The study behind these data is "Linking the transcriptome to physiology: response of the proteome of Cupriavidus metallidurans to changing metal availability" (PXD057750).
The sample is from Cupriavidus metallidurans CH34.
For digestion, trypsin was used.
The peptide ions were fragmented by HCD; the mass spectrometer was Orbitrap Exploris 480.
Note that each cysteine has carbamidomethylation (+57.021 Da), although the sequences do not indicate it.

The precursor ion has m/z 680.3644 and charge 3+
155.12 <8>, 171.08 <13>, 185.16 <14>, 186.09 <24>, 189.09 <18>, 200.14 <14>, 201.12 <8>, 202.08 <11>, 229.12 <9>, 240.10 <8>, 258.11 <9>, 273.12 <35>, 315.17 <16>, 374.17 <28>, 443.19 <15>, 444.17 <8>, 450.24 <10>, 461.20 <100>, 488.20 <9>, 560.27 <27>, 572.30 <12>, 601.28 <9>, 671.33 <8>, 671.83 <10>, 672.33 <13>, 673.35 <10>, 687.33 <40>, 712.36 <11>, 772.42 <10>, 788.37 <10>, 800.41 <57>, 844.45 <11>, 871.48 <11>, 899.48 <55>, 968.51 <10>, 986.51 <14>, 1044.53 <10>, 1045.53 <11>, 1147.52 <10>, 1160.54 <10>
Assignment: AQGEAAAILAVAEANAQAIEK
Confidence: 0.60
Alternative assignments: none of these (prob. 0.40)
Fragment matches: 844.45 = y8, 1044.53 = y10, 572.30 = y11^2+, 712.36 = b8, 240.10 = b3-17, 1045.53 = y10 isotope